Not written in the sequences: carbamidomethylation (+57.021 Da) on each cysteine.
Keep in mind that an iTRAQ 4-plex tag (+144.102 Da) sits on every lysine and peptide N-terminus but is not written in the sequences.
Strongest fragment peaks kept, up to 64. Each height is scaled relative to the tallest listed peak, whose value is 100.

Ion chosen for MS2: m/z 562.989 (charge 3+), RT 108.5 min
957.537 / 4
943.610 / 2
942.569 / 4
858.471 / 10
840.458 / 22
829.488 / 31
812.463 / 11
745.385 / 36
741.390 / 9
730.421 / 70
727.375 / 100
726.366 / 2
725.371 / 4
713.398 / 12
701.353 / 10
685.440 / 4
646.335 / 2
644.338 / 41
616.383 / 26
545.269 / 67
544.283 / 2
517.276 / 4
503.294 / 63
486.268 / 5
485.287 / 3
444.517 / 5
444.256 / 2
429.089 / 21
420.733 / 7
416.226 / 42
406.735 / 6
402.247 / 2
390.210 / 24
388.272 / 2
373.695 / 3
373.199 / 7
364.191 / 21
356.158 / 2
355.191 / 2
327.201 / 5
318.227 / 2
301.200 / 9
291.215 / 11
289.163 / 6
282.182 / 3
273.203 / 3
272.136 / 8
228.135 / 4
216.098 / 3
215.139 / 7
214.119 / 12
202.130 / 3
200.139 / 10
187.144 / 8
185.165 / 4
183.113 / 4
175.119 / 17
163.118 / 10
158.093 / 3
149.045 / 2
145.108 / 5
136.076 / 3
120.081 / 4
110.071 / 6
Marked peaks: 175.119 y1 | 289.163 y2 | 390.210 y3 | 503.294 y4 | 616.383 y5 | 730.421 y6 | 829.488 y7 | 942.569 y8 | 202.130 b1 | 301.200 b2 | 416.226 b3 | 545.269 b4 | 644.338 b5 | 745.385 b6 | 858.471 b7 | 957.537 b8 | 158.093 y1-NH3 | 272.136 y2-NH3 | 485.287 y4-H2O | 486.268 y4-NH3 | 713.398 y6-NH3 | 812.463 y7-NH3 | 406.735 y7-NH3++ | 727.375 b6-H2O | 840.458 b7-H2O | 273.203 a2 | 517.276 a4 | 187.144 int TI-CO | 200.139 int NI-CO | 214.119 int VN | 215.139 int TI | 216.098 int TN | 228.135 int NI | 327.201 int IVN | 145.108 tag ion
Call: GVDEVTIVNILTNR
Assignment confidence: 0.99
Modified residues: only the fixed ones | Chemical formula: C70[13C]3H127N20[15N]O24 | Calculated mass: 1685.9434 Da | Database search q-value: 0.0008 | Source protein: Annexin A2 (ANXA2, P07355) | Order taken from the database: none

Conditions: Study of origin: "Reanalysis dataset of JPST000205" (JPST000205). Taxonomy: Homo sapiens. Conditions of this sample: strain: HCT116; material: cells; health: colorectal cancer; itraq mix: metastatic clone (116, 117) vs non-metastatic parent clone (114, 115). Digest: trypsin. Instrument: LTQ Orbitrap Velos.